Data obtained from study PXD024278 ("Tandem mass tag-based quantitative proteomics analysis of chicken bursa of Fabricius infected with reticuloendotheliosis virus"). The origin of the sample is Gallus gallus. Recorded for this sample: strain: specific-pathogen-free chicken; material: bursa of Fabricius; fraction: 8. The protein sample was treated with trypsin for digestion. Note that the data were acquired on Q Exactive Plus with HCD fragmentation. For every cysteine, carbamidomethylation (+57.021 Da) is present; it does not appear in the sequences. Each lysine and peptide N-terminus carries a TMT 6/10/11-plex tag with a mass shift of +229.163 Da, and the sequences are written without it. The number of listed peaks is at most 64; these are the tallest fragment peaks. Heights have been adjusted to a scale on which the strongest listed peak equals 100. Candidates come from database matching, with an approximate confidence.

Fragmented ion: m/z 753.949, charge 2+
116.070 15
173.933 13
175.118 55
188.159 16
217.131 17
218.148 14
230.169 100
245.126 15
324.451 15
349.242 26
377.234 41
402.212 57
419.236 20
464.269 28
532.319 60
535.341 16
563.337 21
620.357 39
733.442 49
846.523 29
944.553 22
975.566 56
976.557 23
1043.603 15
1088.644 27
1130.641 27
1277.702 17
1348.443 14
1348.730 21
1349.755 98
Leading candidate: FSVGLLELPFR (near certain)
Modifications: only the fixed ones
Elemental formula: C70[13C]4H116N15[15N]O17
Theoretical neutral mass: 1505.8809 Da
Intensity explained: 75%
Bonds covered: 9 of 10
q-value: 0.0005
From protein: Structural maintenance of chromosomes flexible hinge domain-containing protein 1 (SMCHD1, A0A8V0X257)
Species: Gallus gallus
Observed mass: 1505.883 Da
Order taken from the database: P9-F10
Ion assignments: 230.17 = tag ion; 532.32 = y4+; 402.21 = y3-NH3+; 975.57 = b7+; 175.12 = y1+; 733.44 = b5+; 377.23 = b1+; 620.36 = b4+; 846.52 = b6+; 464.27 = b2+; 1088.64 = b8+; 1130.64 = y10+; 349.24 = a1+; 944.55 = y8+; 563.34 = b3+; 419.24 = y3+; 217.13 = int. PF-CO; 535.34 = a3+; 1043.60 = y9+; 245.13 = int. PF